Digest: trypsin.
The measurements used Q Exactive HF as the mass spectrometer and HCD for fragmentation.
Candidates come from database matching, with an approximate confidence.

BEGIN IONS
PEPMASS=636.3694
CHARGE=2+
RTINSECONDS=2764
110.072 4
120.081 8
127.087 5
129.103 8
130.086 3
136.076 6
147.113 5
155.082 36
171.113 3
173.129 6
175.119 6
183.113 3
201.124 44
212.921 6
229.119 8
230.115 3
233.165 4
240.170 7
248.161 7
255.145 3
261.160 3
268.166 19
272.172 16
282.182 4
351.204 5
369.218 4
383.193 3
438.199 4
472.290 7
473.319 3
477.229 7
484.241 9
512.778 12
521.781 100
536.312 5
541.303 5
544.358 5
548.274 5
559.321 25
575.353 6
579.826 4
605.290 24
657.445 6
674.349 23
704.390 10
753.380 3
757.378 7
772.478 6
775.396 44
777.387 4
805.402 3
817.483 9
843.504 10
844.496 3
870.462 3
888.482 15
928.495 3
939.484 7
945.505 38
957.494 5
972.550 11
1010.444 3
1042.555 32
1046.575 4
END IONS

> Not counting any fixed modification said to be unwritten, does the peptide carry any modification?
Nope.

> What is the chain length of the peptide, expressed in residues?
Number of residues: 12.

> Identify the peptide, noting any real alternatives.
LSVEADIAGLRK (very strong, 99%)

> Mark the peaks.
- 129.103: y1-H2O+
- 130.086: y1-NH3+
- 147.113: y1+
- 173.129: a2+
- 183.113: b2-H2O+
- 201.124: b2+
- 282.182: b3-H2O+
- 473.319: y4+
- 536.312: y10++
- 544.358: y5+
- 579.826: y11++
- 657.445: y6+
- 772.478: y7+
- 843.504: y8+
- 972.550: y9+
Another precursor seems to contribute: DIPGLTDSTVPR (2+, m/z 635.84): y1+ 175.119, b2+ 229.119, y2+ 272.172, b4+ 383.193, y4+ 472.290, y5+ 559.321, y6+ 674.349, y7+ 775.396, y8+ 888.482, y9+ 945.505, y10+ 1042.555